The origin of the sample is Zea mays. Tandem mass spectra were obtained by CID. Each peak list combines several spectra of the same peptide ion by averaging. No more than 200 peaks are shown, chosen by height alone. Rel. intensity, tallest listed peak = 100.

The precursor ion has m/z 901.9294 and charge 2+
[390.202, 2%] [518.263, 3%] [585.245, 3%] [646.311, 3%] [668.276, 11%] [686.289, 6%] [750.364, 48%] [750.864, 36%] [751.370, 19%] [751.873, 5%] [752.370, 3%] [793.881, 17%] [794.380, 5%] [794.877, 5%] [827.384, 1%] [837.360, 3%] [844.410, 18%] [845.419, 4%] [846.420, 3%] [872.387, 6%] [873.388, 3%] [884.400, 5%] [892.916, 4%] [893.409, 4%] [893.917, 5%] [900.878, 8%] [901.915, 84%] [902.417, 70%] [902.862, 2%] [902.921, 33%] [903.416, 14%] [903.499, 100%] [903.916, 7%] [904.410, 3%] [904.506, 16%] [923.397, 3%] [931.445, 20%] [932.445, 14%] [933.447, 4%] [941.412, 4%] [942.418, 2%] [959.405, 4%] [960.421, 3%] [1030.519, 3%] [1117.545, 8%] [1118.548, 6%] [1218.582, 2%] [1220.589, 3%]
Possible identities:
* ESSPPSTSVSPTQQQSR (0.99)
Explained intensity: 76%
Cleavages seen: 10 of 16
Peak identities:
m/z 390.202: y3
m/z 518.263: y4
m/z 646.311: y5
m/z 844.410: y7
m/z 931.445: y8
m/z 1030.519: y9
m/z 1117.545: y10
m/z 1218.582: y11
m/z 750.364: y14 2+
m/z 793.881: y15 2+
m/z 585.245: b6
m/z 686.289: b7
m/z 872.387: b9
m/z 959.405: b10
m/z 827.384: y7-NH3
m/z 668.276: b7-H2O
m/z 941.412: b10-H2O
m/z 892.916: p-H2O 2+
m/z 901.915: p 2+
m/z 750.864: y14 2+ M+1
m/z 751.370: y14 2+ M+2
m/z 751.873: y14 2+ M+3
m/z 794.380: y15 2+ M+1
m/z 794.877: y15 2+ M+2
m/z 845.419: y7 M+1
m/z 846.420: y7 M+2
m/z 873.388: b9 M+1
m/z 893.409: p-H2O 2+ M+1
m/z 893.917: p-H2O 2+ M+2
m/z 902.417: p 2+ M+1
m/z 902.921: p 2+ M+2
m/z 903.416: p 2+ M+3
m/z 932.445: y8 M+1
m/z 933.447: y8 M+2
m/z 942.418: b10-H2O M+1
m/z 960.421: b10 M+1
m/z 1118.548: y10 M+1